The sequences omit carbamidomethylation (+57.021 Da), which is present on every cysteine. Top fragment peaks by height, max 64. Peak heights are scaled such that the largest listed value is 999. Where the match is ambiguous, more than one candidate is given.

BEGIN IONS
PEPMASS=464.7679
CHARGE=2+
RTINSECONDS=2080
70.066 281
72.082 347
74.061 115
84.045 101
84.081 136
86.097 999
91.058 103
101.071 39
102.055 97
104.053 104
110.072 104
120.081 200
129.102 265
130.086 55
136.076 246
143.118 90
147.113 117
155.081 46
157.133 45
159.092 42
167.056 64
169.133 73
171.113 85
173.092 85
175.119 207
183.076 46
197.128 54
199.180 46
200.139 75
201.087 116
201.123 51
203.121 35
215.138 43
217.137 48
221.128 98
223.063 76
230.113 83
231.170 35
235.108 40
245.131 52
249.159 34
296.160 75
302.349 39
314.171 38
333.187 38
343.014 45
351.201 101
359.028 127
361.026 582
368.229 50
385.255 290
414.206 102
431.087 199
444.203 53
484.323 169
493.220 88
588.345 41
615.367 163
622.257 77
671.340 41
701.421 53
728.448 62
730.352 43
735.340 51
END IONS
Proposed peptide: EALMVPIR
Reliability: firm, 99%
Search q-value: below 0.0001 | Precursor neutral mass: 927.521 Da
What each peak is:
immonium P: 70.066
immonium V: 72.082
immonium E-H2O: 84.045
immonium L/I: 86.097
a1: 102.055
immonium M: 104.053
internal VP-CO: 169.133
a2: 173.092
y1: 175.119
b2-H2O: 183.076
internal VP: 197.128
b2: 201.087
internal LM-CO: 217.137
internal LM: 245.131
b3-H2O: 296.160
b3: 314.171
y3-NH3: 368.229
y3: 385.255
y4: 484.323
y5: 615.367
y6: 728.448

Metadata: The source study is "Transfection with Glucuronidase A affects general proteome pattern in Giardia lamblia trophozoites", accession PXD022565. Species sampled: Giardia duodenalis assemblage B. Sample conditions: strain: WBC6; material: trophozoites; genotype: wild type (untransfected); medium: modified TYI-S-33. Digestion was done with trypsin. The instrument in this experiment was Q Exactive HF; ions were fragmented by HCD.